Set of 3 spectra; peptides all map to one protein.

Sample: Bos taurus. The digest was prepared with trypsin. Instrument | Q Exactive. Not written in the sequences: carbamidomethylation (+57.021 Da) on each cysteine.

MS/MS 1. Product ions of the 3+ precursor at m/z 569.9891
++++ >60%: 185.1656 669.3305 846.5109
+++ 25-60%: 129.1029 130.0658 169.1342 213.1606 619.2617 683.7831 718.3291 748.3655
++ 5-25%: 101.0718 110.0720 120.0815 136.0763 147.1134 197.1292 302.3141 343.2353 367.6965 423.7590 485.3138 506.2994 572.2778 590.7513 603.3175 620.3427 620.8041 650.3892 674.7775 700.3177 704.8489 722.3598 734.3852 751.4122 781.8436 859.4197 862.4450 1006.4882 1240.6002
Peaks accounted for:
- y1 +K, 147.1134
- y5, 650.3892
- y7 +PV, 846.5109
- y7^2, 423.7590
- b3 +KTL, 343.2353
- b4 +Y, 506.2994
- b5 +N, 620.3427
- b6 +N, 734.3852
- b6^2, 367.6965
- b7 +Q, 862.4450
- y1-18, 129.1029
- b5-17, 603.3175
- immonium Q, 101.0718
- immonium F, 120.0815
- immonium Y, 136.0763
Suggested sequence: KTLYNNQPVDFLKK
ID confidence: 0.99

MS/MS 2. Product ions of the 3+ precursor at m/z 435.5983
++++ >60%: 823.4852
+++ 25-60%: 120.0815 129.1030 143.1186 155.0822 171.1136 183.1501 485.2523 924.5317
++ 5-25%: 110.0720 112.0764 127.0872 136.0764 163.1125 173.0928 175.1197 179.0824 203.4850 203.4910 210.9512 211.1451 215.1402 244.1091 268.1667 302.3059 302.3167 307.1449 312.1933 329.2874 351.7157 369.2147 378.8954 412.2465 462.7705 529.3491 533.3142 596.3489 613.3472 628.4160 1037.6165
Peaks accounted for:
- y1 +R, 175.1197
- y3 +FY, 485.2523
- y4 +K, 613.3472
- y6 +PL, 823.4852
- y6^2, 412.2465
- y7 +T, 924.5317
- y7^2, 462.7705
- y8 +I, 1037.6165
- y9^3 +P, 378.8954
- y10^2 +G, 596.3489
- b2 +IG, 171.1136
- b3 +P, 268.1667
- a2, 143.1186
- internal GP-28, 127.0872
- internal GP, 155.0822
- internal PI-28, 183.1501
- internal PI, 211.1451
- internal IT, 215.1402
- internal PIT, 312.1933
- internal GPIT, 369.2147
- immonium F, 120.0815
- immonium Y, 136.0764
Suggested sequence: IGPITPLKFYR
ID confidence: 0.99

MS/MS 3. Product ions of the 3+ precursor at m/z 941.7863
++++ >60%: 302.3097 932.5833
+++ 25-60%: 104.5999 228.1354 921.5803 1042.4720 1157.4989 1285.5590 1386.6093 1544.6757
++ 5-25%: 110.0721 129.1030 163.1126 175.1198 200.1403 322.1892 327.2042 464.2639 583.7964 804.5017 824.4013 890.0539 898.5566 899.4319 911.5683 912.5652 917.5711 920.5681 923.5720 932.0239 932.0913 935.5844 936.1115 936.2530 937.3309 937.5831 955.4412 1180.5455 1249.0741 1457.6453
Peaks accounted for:
- y1 +R, 175.1198
- y2 +F, 322.1892
- y6, 824.4013
- y7 +M, 955.4412
- y8 +S, 1042.4720
- y9 +D, 1157.4989
- y10 +Q, 1285.5590
- y11 +T, 1386.6093
- y12 +A, 1457.6453
- y13 +S, 1544.6757
- y21^2, 1180.5455
- y22^2 +H, 1249.0741
- b2 +NL, 228.1354
- b3 +V, 327.2042
- b4 +H, 464.2639
- b11^2, 583.7964
- a2, 200.1403
- p-17^3, 936.1115
- immonium H, 110.0721
Suggested sequence: NLVHSGATKEEISATQDSMMEEIFR
ID confidence: 0.99

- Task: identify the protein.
  Bleomycin hydrolase (BLMH, A0AAA9S1Z8).

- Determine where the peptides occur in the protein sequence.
  NLVHSGATKEEISATQDSMMEEIFR (207-231), IGPITPLKFYR (258-268), KTLYNNQPVDFLKK (310-323).

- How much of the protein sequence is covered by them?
  Out of 468 residues, 50; that is 11%.